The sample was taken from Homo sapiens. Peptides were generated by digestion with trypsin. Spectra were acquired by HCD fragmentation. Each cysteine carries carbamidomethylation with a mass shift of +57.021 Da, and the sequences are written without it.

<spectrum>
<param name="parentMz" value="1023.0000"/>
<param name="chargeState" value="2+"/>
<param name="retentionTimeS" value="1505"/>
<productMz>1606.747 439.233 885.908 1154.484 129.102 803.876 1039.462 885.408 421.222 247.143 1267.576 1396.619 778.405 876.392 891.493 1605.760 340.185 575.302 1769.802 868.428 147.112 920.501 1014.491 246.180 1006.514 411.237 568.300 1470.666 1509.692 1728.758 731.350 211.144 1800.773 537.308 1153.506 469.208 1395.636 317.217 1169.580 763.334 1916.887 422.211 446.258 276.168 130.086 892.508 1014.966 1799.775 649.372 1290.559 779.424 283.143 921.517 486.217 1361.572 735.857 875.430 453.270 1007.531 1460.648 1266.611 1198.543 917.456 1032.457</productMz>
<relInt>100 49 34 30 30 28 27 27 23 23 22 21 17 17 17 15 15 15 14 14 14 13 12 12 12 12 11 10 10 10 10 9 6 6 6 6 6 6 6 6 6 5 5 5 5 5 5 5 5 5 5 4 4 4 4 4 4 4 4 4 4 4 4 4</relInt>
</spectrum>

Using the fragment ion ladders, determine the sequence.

Precursor m/z = 1023.0000, charge = 2+, neutral mass = 2043.985 Da.

Reading from the C-terminal end, the y series starts at water plus a proton (19.018):
y1 147.112: +128.094 = K
y2 246.180: +99.068 = V
y3 317.217: +71.037 = A
y4 446.258: +129.041 = E
y5 575.302: +129.044 = E
y 876.392: +301.090 = a gap (could be D + W, in either order)
y 1039.462: +163.070 = Y
y 1154.484: +115.022 = D
y 1267.576: +113.092 = L/I
y 1396.619: +129.043 = E
y 1509.692: +113.073 = L/I
y 1606.747: +97.055 = P
y 1769.802: +163.055 = Y
y 1916.887: +147.085 = F
Subtract the last y ion from the whole peptide (MH+): 128.11 = K

Here is the b series, read from the N-terminus and starting from a proton (1.007):
b2 276.168: +275.161 = a gap (could be F + K, in either order)
b3 439.233: +163.065 = Y
b5 649.372: +210.139 = a gap (could be L/I + P, in either order)
b6 778.405: +129.033 = E
b7 891.493: +113.088 = L/I
b8 1006.514: +115.021 = D
b9 1169.580: +163.066 = Y
b 1470.666: +301.086 = a gap of unknown composition
b 1728.758: +258.092 = possibly E + E
From the last b ion to the whole peptide (MH+ - H2O): 298.22 = a gap of unknown composition

Result: KFYPLELDY[gap 301.086]EEAVK, incomplete where a mass is shown. Mass does not tell L from I, so L stands for either.

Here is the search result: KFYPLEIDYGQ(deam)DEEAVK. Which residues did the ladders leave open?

301.086 Da is GQ(deam)D, whose residues add up to 301.091.
Its calculated mass is 2043.968 Da, and the precursor gives 2043.985.

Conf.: 90%
Peak labels: y14 at 1606.747, b3 at 439.233, y15²⁺ isotope at 885.908, y10 at 1154.484, y1-H2O at 129.102, y14²⁺ at 803.876, y9 at 1039.462, y15²⁺ at 885.408, b3-H2O at 421.222, y11 at 1267.576, y12 at 1396.619, b6 at 778.405, y8 at 876.392, b7 at 891.493, int(PLE) at 340.185, y5 at 575.302, y15 at 1769.802, y1 at 147.112, precursor-NH3²⁺ at 1014.491, y2 at 246.180, b8 at 1006.514, a3 at 411.237, int(PLEID) at 568.300, b12 at 1470.666, y13 at 1509.692, b14 at 1728.758, int(PL) at 211.144, b15 isotope at 1800.773, y3 at 317.217, b9 at 1169.580, y16 at 1916.887, b3-NH3 at 422.211, y4 at 446.258, b2 at 276.168, y1-NH3 at 130.086, b15 at 1799.775, b5 at 649.372, int(PLEI) at 453.270